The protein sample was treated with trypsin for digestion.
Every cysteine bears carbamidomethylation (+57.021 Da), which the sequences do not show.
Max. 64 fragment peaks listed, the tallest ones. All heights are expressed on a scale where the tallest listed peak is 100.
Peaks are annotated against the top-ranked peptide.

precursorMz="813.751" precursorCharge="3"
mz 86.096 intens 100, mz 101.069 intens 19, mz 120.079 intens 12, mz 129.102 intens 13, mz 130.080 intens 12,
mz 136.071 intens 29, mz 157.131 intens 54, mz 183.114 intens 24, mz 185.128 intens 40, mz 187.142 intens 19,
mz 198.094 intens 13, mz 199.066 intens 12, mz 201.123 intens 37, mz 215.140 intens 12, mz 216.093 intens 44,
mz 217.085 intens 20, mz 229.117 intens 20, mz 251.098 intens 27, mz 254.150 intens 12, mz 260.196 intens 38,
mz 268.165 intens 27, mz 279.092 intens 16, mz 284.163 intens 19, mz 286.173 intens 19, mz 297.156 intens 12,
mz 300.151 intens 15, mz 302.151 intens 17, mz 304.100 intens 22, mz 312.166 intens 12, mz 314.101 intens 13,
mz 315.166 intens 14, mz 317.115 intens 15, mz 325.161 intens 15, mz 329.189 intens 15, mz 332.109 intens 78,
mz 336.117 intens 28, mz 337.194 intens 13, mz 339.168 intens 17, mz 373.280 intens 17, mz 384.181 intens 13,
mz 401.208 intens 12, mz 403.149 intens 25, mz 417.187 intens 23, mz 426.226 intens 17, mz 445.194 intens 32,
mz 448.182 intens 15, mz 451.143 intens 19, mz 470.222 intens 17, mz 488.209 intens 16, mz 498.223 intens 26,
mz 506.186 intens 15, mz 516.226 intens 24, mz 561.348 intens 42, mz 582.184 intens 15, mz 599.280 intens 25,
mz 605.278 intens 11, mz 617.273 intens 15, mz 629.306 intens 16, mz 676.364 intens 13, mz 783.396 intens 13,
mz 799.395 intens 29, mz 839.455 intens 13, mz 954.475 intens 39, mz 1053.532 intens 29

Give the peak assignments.
imm(L/I) at 86.096, imm(Q) at 101.069, y(1)-H2O at 129.102, a(2) at 157.131, b(2) at 185.128, y(3)^2+ at 187.142, y(2) at 260.196, b(3)-H2O at 268.165, b(3) at 286.173, int VSQ-H2O at 297.156, int DIA at 300.151, int GMI at 302.151, int DGM at 304.100, int TDD-H2O at 314.101, int VSQ at 315.166, int TDD at 332.109, int YDG at 336.117, y(3) at 373.280, b(4) at 401.208, int ITDD at 445.194, int DYDG at 451.143, b(5)-H2O at 498.223, b(5) at 516.226, y(5) at 561.348, b(6) at 629.306, y(6) at 676.364, b(8)-H2O at 783.396, y(7) at 839.455, y(8) at 954.475, y(9) at 1053.532

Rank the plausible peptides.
{"AITDDIATLSAVSQVDYDGMILK": "99%"}

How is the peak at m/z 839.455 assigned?
The peak at m/z 839.455 belongs to y(7), i.e. the last 7 residues (YDGMILK), charge 1+.

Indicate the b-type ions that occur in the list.
b2, b3, b4, b5 and b6.

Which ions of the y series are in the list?
y2, y3, y5, y6, y7, y8 and y9.

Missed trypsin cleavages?
Zero missed sites.